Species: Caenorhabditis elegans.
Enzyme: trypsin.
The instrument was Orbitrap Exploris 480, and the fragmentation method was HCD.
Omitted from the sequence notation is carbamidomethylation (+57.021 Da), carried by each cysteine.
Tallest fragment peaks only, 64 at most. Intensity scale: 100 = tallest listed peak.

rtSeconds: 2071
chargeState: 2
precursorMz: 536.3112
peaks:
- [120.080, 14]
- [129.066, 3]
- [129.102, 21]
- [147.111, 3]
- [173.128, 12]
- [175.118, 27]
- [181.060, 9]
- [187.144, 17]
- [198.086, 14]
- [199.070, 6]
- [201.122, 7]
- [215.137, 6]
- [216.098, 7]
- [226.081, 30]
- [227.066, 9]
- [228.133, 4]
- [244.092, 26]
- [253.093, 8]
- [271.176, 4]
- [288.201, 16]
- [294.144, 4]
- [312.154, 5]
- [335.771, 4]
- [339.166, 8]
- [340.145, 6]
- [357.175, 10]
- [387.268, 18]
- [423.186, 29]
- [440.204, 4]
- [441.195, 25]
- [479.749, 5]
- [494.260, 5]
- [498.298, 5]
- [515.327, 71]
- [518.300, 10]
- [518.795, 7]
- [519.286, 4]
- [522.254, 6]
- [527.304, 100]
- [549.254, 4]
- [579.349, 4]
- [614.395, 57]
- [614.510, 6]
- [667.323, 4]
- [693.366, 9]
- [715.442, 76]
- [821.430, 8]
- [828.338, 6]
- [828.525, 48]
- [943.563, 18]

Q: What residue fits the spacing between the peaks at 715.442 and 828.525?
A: The gap comes to 113.083. The residue that fits is leucine or isoleucine (L/I), residue mass 113.084.

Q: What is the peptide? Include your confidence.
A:
1. QDLTVQVIR: 0.99

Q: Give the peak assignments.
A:
mz,ion
527.30,precursor-H2O++
715.44,y6
515.33,y4
614.40,y5
828.53,y7
226.08,b2-H2O
175.12,y1
244.09,b2
441.20,b4-NH3
387.27,y3
187.14,int. LT-CO
288.20,y2
173.13,int. TV-CO
357.18,b3
227.07,b2-NH3
339.17,b3-H2O
201.12,int. TV
216.10,a2
340.15,b3-NH3
215.14,int. LT
498.30,y4-NH3
228.13,int. VQ
271.18,y2-NH3

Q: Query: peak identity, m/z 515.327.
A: The m/z 515.327 peak is y4, meaning the last 4 residues (QVIR), charge 1+.

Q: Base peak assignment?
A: The annotation at m/z 527.304 is precursor-H2O++, which stands for the whole peptide after loss of water.